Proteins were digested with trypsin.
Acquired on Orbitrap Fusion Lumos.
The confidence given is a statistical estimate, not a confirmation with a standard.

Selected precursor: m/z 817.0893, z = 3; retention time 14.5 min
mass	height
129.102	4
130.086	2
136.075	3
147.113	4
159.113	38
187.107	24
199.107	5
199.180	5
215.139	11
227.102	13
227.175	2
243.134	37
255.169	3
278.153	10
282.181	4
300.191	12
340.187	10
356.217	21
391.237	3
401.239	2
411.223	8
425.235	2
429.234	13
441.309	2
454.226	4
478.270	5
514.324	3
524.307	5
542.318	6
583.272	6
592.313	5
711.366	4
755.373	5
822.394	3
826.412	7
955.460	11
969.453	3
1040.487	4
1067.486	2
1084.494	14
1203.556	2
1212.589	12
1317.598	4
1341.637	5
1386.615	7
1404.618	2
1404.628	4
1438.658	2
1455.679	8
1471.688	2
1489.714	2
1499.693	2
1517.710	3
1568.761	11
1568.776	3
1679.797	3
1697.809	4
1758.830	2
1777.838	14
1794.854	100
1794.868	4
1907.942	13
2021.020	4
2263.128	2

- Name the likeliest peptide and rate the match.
  1) SVLELIPELNEKEEAYNSLMK [99%]

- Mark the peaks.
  {"y1-H2O": 129.102, "y1-NH3": 130.086, "Y immonium": 136.075, "y1": 147.113, "a2": 159.113, "b2": 187.107, "int. PE-CO": 199.107, "int. LI-CO": 199.180, "int. LE-CO": 215.139, "int. PE": 227.102, "int. LI": 227.175, "int. LE": 243.134, "y2": 278.153, "b3-H2O": 282.181, "b3": 300.191, "int. IPE": 340.187, "int. LEL": 356.217, "y3": 391.237, "a4": 401.239, "b4-H2O": 411.223, "b4": 429.234, "int. PELN": 454.226, "y4": 478.270, "a5": 514.324, "b5-H2O": 524.307, "b5": 542.318, "int. PELNE": 583.272, "y5": 592.313, "int. PELNEK": 711.366, "y6": 755.373, "y7": 826.412, "y8": 955.460, "y9": 1084.494, "y10": 1212.589, "y11": 1341.637, "y12-NH3": 1438.658, "y12": 1455.679, "y13": 1568.761, "y14-H2O": 1679.797, "y14": 1697.809, "y15-NH3": 1777.838, "y15": 1794.854, "y16": 1907.942, "y17": 2021.020}